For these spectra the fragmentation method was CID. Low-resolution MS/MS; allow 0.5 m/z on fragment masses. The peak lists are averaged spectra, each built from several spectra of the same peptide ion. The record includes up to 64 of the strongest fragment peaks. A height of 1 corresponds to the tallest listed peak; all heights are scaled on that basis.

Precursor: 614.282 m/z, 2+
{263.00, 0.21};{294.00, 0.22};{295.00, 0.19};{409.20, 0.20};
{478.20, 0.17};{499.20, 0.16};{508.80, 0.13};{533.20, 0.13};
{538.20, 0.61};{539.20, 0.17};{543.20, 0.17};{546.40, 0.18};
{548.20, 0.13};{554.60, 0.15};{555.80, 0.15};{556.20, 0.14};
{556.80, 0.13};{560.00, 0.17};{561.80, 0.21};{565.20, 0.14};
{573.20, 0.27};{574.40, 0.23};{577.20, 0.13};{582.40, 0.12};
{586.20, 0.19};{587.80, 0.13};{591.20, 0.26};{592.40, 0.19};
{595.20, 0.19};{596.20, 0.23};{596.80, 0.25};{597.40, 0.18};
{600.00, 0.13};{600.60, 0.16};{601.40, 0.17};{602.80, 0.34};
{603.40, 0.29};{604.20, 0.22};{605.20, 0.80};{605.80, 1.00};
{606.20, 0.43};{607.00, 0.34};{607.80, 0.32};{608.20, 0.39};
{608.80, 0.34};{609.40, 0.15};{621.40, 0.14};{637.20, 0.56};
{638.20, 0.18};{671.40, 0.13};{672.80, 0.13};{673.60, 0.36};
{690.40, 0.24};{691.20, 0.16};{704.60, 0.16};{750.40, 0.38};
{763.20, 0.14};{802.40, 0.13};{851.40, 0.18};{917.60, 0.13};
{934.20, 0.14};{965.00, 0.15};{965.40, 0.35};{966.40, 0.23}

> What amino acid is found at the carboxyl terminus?
It is lysine (K).

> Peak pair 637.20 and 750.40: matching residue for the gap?
The residue matching the gap of 113.20 is leucine or isoleucine (L/I), residue mass 113.08.

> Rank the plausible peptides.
{"DM(ox)NTLVEDFK": "almost certain"}

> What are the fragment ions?
263.00 b2, 294.00 y2, 409.20 y3, 478.20 b4, 538.20 y4, 539.20 y4 isotope, 573.20 b5-H2O, 591.20 b5, 605.20 parent-H2O^2, 637.20 y5, 638.20 y5 isotope, 750.40 y6, 851.40 y7, 965.40 y8, 966.40 y8 isotope

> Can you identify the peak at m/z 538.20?
The peak at m/z 538.20 belongs to y4, i.e. the last 4 residues (EDFK), charge 1+.

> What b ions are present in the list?
b2, b4 and b5.